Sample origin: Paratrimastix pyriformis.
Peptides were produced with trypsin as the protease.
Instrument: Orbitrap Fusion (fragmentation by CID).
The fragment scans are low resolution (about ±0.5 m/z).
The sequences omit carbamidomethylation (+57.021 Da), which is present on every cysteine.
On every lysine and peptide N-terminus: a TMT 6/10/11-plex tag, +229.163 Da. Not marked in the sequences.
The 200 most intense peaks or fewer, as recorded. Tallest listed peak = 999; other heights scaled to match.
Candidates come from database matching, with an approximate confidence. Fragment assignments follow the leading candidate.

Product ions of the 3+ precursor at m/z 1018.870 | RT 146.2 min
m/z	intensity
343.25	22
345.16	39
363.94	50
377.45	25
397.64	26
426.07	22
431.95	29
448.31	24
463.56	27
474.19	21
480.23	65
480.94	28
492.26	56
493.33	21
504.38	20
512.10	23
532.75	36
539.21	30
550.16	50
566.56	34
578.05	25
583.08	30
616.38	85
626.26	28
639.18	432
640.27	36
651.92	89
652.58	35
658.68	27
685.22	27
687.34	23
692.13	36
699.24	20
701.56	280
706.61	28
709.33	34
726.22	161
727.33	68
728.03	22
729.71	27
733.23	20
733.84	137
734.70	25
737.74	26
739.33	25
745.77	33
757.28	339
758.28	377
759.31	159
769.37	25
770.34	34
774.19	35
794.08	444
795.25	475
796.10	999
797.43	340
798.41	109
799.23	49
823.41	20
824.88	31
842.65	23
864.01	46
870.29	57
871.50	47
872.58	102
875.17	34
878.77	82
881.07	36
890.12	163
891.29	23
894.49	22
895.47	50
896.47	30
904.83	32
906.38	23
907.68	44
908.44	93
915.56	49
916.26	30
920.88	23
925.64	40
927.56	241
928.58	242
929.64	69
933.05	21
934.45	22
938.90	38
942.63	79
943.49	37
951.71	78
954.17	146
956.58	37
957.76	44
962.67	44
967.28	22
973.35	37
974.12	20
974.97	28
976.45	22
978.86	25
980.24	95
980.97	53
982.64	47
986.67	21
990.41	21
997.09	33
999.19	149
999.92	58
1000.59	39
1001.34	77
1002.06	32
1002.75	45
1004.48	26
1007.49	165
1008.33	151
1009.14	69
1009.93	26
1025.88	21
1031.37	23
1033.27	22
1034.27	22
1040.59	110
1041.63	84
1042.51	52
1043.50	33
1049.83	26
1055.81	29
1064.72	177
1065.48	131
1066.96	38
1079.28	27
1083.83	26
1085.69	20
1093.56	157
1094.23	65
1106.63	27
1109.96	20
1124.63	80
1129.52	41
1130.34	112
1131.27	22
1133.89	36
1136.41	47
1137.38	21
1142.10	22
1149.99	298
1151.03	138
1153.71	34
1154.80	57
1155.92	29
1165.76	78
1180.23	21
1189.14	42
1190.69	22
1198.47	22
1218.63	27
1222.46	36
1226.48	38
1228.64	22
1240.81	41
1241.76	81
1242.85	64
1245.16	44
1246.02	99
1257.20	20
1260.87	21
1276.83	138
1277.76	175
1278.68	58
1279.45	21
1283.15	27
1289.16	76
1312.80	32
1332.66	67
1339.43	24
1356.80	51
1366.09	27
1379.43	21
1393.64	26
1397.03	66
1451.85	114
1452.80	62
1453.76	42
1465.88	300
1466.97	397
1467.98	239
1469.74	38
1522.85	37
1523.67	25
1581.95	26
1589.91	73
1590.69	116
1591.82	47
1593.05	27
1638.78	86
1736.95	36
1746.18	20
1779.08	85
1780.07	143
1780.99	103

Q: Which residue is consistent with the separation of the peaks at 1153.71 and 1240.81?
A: Gap: 87.10 | Match: serine (S) | Residue mass: 87.03

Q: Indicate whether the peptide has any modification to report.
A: No.

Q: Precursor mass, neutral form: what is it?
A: Computed: 3053.588 Da. Method: (m/z − 1.00728) × 3.

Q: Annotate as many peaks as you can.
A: 757.28 [y7]; 927.56 [y9 +GL]; 1040.59 [y10 +L]; 1153.71 [y11 +L]; 1240.81 [y12 +S]; 1465.88 [y15 +PGA]; 733.84 [y15^2+]; 1779.08 [y18 +PTD]; 890.12 [y18^2+]; 345.16 [b1 +D]; 492.26 [b2 +F]; 726.22 [b4 +PH]; 797.43 [b5 +A]; 894.49 [b6 +P]; 1007.49 [b7 +L]; 1276.83 [b10 +GPD]; 639.18 [b10^2+]; 1589.91 [b13 +PTD]; 795.25 [b13^2+]; 872.58 [b15^2+ +PG]; 908.44 [b16^2+ +A]; 1149.99 [b21^2+]; 1241.76 [b23^2+ +PS]; 999.19 [b18-H2O^2+]; 1064.72 [b19^2+ or b8]; 493.33 [b2 iso1]; 727.33 [b4 iso1]; 798.41 [b5 iso1]; 1041.63 [y10 iso1]

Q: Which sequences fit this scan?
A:
- DFPHAPLGPDPTDPGASLLGLPSVAMPR | confident

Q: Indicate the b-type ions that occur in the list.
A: b1, b2, b4, b5, b6, b7, b10, b13, b15, b16, b21 and b23.

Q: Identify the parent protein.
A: Glycosyltransferase (PAPYR_1379, A0ABQ8USS6), residues 309 to 336.

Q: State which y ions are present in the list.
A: y7, y9, y10, y11, y12, y15 and y18.